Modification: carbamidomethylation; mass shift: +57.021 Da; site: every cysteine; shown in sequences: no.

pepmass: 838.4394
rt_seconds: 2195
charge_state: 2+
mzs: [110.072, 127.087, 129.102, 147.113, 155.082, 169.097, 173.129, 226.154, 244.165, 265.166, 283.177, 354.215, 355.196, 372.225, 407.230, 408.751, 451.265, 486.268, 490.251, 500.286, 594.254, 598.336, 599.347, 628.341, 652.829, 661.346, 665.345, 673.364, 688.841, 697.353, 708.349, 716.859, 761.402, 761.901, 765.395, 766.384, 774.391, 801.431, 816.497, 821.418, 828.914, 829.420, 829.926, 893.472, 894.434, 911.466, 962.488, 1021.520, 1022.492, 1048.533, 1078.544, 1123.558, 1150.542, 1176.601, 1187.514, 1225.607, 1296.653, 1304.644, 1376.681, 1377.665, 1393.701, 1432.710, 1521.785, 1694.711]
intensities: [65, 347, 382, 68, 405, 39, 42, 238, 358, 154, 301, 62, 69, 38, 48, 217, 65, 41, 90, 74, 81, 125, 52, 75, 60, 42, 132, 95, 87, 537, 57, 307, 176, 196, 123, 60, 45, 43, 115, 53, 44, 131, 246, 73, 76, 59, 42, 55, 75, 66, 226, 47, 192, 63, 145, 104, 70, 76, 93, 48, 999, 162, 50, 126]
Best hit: GPKPAFGQQHQQQPK
Reliability: high, 99%
Molecular formula: C74H114N24O21; Precursor mass error: +3.1 ppm; Cleavages seen: 12 of 14; Observed mass: 1674.864 Da; Stretches of unproven order: G1-P2
Peak annotations: imm. H (110.072) | a2 (127.087) | y1-H2O (129.102) | y1 (147.113) | b2 (155.082) | int. PA (169.097) | y2-H2O (226.154) | y2 (244.165) | b3-H2O (265.166) | b3 (283.177) | y3-H2O (354.215) | y3-NH3 (355.196) | y3 (372.225) | b5 (451.265) | y4 (500.286) | b6 (598.336) | y5 (628.341) | b12++ (652.829) | y12-NH3++ (688.841) | y12++ (697.353) | b13-NH3++ (708.349) | b13++ (716.859) | y13++ (761.402) | y13++ iso1 (761.901) | y6 (765.395) | b8-NH3 (766.384) | precursor-NH3++ (829.926) | b9 (911.466) | y8 (1021.520) | b10 (1048.533) | y9 (1078.544) | b11 (1176.601) | y10 (1225.607) | y11 (1296.653) | b12 (1304.644) | y12-NH3 (1376.681) | y12 (1393.701) | b13 (1432.710) | y13 (1521.785)

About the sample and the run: Sampled organism(s): Homo sapiens. Conditions of this sample: strain: HCC1937; material: cells; extract: HLA class I bound peptides (immunoprecipitation); method: Q Exactive. The experiment used HCD for fragmentation.